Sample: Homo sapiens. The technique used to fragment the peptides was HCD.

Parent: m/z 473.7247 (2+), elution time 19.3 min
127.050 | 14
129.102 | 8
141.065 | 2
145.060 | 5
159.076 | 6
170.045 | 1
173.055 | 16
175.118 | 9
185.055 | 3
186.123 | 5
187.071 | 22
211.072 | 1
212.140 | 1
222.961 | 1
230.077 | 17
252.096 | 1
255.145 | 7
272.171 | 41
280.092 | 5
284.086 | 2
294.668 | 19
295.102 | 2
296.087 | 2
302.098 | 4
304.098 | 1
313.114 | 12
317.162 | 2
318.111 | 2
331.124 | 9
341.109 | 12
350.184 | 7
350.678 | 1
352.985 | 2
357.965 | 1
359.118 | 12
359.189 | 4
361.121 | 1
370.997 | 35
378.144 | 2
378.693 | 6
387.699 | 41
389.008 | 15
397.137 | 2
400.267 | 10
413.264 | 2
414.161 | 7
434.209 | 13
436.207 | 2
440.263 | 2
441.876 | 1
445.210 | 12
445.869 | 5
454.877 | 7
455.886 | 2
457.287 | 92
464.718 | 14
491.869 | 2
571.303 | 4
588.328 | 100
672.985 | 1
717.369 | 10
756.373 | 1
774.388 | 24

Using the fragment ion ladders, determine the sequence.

Precursor record: m/z 473.7247 | charge 2+ | neutral mass 945.435 Da.

The y ions, taken from the C-terminus, build up from water plus a proton (19.018):
y1 175.118: +156.100 = R
y2 272.171: +97.053 = P
y3 400.267: +128.096 = K
y4 457.287: +57.020 = G
y5 588.328: +131.041 = M
y6 717.369: +129.041 = E
y7 774.388: +57.019 = G
Subtract the last y ion from the whole peptide (MH+): 172.05 = maybe D + G; order not shown

Here is the b series, read from the N-terminus and starting from a proton (1.007):
b2 173.055: +172.048 = maybe D + G; order not shown
b3 230.077: +57.022 = G
b4 359.118: +129.041 = E

Result: [172.048 Da]GEMGKPR, incomplete where a mass is shown.

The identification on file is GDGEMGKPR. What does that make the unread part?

172.048 Da is GD, whose residues add up to 172.048.
Calculated mass 945.434 Da; observed 945.435 Da.

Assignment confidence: confident
Fragment annotation: y1 (175.118); y2 (272.171); y3 (400.267); y4 (457.287); y5 (588.328); y5++ (294.668); y6 (717.369); y6++ (359.189); y7 (774.388); y7++ (387.699); y8++ (445.210); b2 (173.055); b3 (230.077); b4 (359.118); y2-NH3 (255.145); y4-NH3 (440.263); y5-NH3 (571.303); y6-H2O++ (350.184); y6-NH3++ (350.678); y7-H2O++ (378.693); y8-H2O++ (436.207); b4-H2O (341.109); a2 (145.060); a4 (331.124); precursor-H2O++ (464.718); int. GE-CO (159.076); int. GK (186.123); int. GE (187.071); int. DGE-H2O (284.086); int. DGE (302.098); int. MGK (317.162); int. GEM (318.111)